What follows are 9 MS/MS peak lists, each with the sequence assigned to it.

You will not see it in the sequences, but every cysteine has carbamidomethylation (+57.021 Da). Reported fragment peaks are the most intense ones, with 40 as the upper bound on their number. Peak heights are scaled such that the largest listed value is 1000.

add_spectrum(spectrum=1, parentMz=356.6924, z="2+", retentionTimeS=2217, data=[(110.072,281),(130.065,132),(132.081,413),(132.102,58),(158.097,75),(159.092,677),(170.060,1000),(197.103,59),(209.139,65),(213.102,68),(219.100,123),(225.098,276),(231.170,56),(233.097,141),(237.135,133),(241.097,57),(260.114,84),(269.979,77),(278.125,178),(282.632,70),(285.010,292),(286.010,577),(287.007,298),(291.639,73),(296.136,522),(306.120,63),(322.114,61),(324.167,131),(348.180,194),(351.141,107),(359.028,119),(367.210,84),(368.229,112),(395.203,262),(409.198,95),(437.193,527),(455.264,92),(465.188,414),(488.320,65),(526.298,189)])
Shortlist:
- WASHVL: 99%
Identified fragments: 110.07 (H immonium), 132.10 (y1), 159.09 (W immonium), 231.17 (y2), 348.18 (p-NH3(2+)), 368.23 (y3), 455.26 (y4), 526.30 (y5)

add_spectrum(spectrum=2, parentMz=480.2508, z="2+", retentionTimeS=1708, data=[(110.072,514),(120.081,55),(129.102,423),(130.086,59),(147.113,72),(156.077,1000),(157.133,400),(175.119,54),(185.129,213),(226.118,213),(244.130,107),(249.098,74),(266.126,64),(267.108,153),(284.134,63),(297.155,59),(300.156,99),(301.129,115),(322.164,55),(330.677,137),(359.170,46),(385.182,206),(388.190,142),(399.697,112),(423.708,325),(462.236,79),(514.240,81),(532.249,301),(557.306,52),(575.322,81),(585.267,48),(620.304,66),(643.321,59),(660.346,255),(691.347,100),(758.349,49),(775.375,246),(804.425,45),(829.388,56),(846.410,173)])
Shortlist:
- IADKFTQH: 99%
Identified fragments: 110.07 (H immonium), 120.08 (F immonium), 156.08 (y1), 157.13 (a2), 185.13 (b2), 244.13 (int(DK)), 266.13 (y2-H2O), 267.11 (y2-NH3), 284.13 (y2), 300.16 (b3), 322.16 (y5-NH3(2+)), 330.68 (y5(2+)), 385.18 (y3), 388.19 (y6(2+)), 423.71 (y7(2+)), 462.24 (int(ADKF)), 514.24 (y4-H2O), 532.25 (y4), 557.31 (b5-H2O), 575.32 (b5), 643.32 (y5-NH3), 660.35 (y5), 758.35 (y6-NH3), 775.38 (y6), 804.43 (b7), 829.39 (y7-NH3), 846.41 (y7)

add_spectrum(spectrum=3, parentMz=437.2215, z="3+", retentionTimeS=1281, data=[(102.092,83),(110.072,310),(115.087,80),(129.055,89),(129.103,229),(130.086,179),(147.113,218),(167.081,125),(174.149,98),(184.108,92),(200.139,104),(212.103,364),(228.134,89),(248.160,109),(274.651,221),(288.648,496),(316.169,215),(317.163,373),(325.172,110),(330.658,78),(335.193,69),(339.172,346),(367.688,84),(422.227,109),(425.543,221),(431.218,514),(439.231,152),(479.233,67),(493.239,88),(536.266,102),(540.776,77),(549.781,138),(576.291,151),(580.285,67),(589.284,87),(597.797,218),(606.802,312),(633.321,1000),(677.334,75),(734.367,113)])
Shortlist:
- PNLNHTPNSSTK: 99%
Identified fragments: 110.07 (H immonium), 129.10 (y1-H2O), 130.09 (y1-NH3), 147.11 (y1), 184.11 (a2), 200.14 (int(NL-CO)), 212.10 (b2), 228.13 (int(NL)), 248.16 (y2), 288.65 (b5(2+)), 317.16 (y6(2+)), 330.66 (b6-NH3(2+)), 335.19 (y3), 339.17 (b6(2+)), 367.69 (y7(2+)), 422.23 (y4), 431.22 (p-H2O(3+)), 439.23 (b4), 479.23 (b9-H2O(2+)), 493.24 (y9(2+)), 536.27 (y5), 540.78 (y10-H2O(2+)), 549.78 (y10(2+)), 576.29 (b5), 597.80 (y11-H2O(2+)), 606.80 (y11(2+)), 633.32 (y6), 677.33 (b6), 734.37 (y7)

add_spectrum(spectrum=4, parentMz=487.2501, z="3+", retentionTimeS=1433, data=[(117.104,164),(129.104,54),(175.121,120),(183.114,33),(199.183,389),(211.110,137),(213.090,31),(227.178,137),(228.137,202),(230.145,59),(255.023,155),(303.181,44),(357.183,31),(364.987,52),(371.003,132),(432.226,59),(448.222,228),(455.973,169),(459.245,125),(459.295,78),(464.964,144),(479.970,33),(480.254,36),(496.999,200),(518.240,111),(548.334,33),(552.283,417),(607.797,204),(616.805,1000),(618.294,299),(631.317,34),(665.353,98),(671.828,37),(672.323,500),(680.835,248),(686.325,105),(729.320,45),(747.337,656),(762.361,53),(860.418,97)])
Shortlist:
- VKERQ(deam)AEWEQR: 90%
- VKERQAEWEQR via the M+1 peak: 10%
The extra dalton could be deamidation or an isotope peak.
Identified fragments, taking the likeliest candidate: 175.12 (y1), 303.18 (y2), 432.23 (y3), 607.80 (y9-H2O(2+)), 618.29 (y4), 671.83 (y10-H2O(2+)), 672.32 (y10-NH3(2+)), 680.84 (y10(2+)), 729.32 (y5-H2O), 747.34 (y5)

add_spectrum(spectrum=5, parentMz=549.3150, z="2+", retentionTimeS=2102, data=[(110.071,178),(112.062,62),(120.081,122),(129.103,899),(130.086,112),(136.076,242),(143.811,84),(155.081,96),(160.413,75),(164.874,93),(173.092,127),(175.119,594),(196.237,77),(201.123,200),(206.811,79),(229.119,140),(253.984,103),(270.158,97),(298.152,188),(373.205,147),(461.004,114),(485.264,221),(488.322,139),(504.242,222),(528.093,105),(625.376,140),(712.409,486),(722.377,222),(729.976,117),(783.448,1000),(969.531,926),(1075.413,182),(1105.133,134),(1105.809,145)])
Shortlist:
- KWASHVLTR: 99%
Identified fragments: 110.07 (H immonium), 175.12 (y1), 298.15 (b2-NH3), 485.26 (y8(2+)), 488.32 (y4), 625.38 (y5), 712.41 (y6), 783.45 (y7), 969.53 (y8)

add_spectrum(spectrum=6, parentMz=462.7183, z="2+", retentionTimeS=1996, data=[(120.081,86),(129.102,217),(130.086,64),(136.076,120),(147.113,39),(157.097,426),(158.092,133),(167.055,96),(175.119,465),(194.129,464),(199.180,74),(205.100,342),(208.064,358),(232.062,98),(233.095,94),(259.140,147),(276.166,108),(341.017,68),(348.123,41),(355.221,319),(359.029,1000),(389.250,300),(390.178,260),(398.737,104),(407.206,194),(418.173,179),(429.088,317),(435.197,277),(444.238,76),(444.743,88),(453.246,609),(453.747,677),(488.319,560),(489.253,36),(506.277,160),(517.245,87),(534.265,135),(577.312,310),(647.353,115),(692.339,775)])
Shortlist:
- TMDAVMTR: 99%
Identified fragments: 158.09 (y1-NH3), 175.12 (y1), 205.10 (a2), 233.10 (b2), 259.14 (y2-NH3), 276.17 (y2), 348.12 (b3), 390.18 (y3-NH3), 407.21 (y3), 489.25 (y4-NH3), 506.28 (y4), 577.31 (y5), 692.34 (y6)

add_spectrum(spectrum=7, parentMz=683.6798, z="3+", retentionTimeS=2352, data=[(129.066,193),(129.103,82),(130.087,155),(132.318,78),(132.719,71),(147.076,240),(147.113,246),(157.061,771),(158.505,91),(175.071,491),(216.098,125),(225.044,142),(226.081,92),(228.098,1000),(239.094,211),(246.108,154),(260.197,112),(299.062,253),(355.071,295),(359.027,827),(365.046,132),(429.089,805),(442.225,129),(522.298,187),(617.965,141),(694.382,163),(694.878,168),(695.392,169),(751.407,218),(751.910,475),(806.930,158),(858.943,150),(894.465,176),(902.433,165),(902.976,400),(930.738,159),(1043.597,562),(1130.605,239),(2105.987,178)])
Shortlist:
- SSASSQNGSLSPHYLSSVIK: 90%
Identified fragments: 129.10 (y1-H2O), 130.09 (y1-NH3), 147.08 (a2), 147.11 (y1), 157.06 (b2-H2O), 175.07 (b2), 216.10 (int(SQ)), 228.10 (b3-H2O), 246.11 (b3), 260.20 (y2), 522.30 (y9(2+)), 694.38 (y13(2+)), 694.88 (y13(2+) M+1), 751.41 (y14(2+)), 806.93 (y15-NH3(2+)), 858.94 (y16(2+)), 1043.60 (y9)

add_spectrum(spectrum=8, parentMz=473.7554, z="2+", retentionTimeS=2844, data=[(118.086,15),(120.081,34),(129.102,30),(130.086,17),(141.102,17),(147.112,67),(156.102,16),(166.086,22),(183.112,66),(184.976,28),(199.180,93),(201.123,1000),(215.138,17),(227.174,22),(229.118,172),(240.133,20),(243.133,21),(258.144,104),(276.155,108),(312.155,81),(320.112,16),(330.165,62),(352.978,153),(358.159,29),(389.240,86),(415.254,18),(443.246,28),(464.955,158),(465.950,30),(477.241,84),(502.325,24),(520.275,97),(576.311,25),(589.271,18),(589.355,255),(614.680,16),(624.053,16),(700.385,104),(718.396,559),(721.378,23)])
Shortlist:
- EVESLIEK: 99%
Identified fragments: 129.10 (y1-H2O), 130.09 (y1-NH3), 147.11 (y1), 199.18 (int(LI-CO)), 201.12 (a2), 215.14 (int(IE-CO)), 227.17 (int(LI)), 229.12 (b2), 243.13 (int(IE)), 258.14 (y2-H2O), 276.16 (y2), 330.17 (a3), 358.16 (b3), 389.24 (y3), 443.25 (int(ESLI)), 502.33 (y4), 589.36 (y5), 700.39 (y6-H2O), 718.40 (y6)

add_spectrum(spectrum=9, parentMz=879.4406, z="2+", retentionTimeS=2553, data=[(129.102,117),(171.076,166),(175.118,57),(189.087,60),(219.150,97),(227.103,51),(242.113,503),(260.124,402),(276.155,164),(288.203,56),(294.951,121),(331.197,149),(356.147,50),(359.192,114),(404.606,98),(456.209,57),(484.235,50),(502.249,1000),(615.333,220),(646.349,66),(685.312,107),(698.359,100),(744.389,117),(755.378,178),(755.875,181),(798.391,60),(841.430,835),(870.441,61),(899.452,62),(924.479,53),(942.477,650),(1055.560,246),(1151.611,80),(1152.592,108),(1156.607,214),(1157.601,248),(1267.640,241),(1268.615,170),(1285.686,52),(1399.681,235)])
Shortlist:
- TSAVDQTITPELPEEK: 99%
Identified fragments: 129.10 (y1-H2O), 171.08 (b2-H2O), 189.09 (b2), 227.10 (int(PE)), 242.11 (b3-H2O), 260.12 (b3), 276.16 (y2), 331.20 (a4), 356.15 (int(PEE)), 359.19 (b4), 456.21 (b5-H2O), 484.24 (y4-H2O), 502.25 (y4), 615.33 (y5), 685.31 (b7-H2O), 798.39 (b8-H2O), 841.43 (y7), 870.44 (p-H2O(2+)), 899.45 (b9-H2O), 942.48 (y8), 1055.56 (y9), 1156.61 (y10), 1157.60 (y10 M+1), 1267.64 (y11-NH3), 1399.68 (y12)

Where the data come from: The biological source of the sample is Homo sapiens. MS/MS fragmentation: HCD.